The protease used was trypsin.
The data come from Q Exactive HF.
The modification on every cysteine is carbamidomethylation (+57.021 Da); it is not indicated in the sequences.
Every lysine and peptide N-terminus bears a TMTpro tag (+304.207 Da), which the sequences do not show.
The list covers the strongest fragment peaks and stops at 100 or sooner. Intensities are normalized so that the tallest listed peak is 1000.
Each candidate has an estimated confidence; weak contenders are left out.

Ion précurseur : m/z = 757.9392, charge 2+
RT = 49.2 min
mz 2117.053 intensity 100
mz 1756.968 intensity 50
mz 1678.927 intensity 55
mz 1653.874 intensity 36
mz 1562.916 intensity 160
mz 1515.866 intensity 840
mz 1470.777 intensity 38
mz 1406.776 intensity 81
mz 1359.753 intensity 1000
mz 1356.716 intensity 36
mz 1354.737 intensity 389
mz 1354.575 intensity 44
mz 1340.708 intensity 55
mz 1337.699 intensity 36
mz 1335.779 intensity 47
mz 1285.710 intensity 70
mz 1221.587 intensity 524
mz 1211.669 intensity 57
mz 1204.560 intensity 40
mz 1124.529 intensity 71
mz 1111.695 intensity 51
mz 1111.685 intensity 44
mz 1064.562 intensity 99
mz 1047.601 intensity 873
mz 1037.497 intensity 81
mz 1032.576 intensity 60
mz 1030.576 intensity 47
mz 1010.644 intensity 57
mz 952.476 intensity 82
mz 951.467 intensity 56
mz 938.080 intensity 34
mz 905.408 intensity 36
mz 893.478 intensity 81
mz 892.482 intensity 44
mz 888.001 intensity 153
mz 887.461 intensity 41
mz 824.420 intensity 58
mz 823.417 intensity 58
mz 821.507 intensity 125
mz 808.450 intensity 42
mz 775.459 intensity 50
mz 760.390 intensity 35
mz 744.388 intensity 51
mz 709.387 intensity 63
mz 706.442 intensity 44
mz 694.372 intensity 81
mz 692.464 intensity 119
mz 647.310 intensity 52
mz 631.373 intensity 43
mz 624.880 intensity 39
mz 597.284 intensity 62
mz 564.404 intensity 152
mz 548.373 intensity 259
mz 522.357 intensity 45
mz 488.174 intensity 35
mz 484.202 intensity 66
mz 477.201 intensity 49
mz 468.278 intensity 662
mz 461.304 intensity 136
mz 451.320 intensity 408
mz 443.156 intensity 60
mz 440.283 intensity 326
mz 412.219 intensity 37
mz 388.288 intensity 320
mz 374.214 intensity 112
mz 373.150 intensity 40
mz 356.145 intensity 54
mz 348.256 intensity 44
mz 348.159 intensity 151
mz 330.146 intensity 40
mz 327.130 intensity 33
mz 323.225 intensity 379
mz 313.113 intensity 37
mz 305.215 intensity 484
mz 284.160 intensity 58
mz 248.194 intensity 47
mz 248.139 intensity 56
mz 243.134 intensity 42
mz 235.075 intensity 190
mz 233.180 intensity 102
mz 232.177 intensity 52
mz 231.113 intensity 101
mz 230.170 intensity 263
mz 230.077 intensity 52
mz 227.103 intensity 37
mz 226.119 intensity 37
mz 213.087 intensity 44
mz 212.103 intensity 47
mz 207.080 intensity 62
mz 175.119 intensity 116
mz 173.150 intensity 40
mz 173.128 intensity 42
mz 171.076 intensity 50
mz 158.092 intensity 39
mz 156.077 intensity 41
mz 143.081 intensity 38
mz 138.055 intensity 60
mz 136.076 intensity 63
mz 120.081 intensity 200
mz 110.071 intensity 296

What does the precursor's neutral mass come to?
1513.864 Da, where the mass equals 2 times (m/z − 1.00728).

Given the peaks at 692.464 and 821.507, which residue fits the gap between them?
Gap: 129.043 | Match: glutamate (E) | Residue mass: 129.043

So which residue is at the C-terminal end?
Lysine (K).

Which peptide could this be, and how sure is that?
YPEEQLK
Confidence: 95%
Competing matches: none

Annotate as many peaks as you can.
Imm-Y (136.076), whole tag (305.215), int PEE (356.145), a1 (440.283), y1 (451.320), b1 (468.278), int PEEQ (484.202), y2 (564.404), int PEEQL (597.284), y3 (692.464), b3 (694.372), y4 (821.507), b4 (823.417), b4 isotope (824.420), b5 (951.467), y6-NH3 (1030.576), y6 (1047.601), b6 (1064.562)

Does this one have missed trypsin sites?
None present.